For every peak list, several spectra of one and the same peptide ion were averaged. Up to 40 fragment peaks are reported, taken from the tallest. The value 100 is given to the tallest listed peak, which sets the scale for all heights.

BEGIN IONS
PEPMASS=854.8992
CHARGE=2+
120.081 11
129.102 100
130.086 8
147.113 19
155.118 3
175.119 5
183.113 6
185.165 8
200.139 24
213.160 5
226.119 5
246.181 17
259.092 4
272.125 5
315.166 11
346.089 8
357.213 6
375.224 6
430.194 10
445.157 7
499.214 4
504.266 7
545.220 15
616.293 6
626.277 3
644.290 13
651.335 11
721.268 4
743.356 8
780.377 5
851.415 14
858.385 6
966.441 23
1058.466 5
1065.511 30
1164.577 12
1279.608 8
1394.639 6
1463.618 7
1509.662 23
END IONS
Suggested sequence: AKDDDVVDAEFEEVK
Chance of being right: 99%
Modifications: none; Chemical formula: C73H113N17O30; Calculated mass: 1707.7839 Da; Bonds covered: 13 of 14; Protein: Chaperone protein DnaK (dnaK, P0A6Y8); Position in protein: 621-635; Species: Escherichia coli
Annotation: 129.102 [y1-H2O], 1065.511 [y9], 200.139 [b2], 966.441 [y8], 1509.662 [y13], 147.113 [y1], 246.181 [y2], 545.220 [b5], 851.415 [y7], 644.290 [b6], 1164.577 [y10], 651.335 [y5], 120.081 [immonium F], 315.166 [b3], 430.194 [b4], 743.356 [b7], 130.086 [y1-NH3], 346.089 [internal DDD], 1279.608 [y11], 445.157 [internal DDDV], 1463.618 [b13], 504.266 [y4], 375.224 [y3], 1394.639 [y12], 357.213 [y3-H2O], 858.385 [b8], 616.293 [a6], 183.113 [b2-NH3], 1058.466 [b10], 780.377 [y6], 259.092 [internal EE], 626.277 [b6-H2O]

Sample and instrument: Species sampled: Escherichia coli. The method of fragmentation was HCD.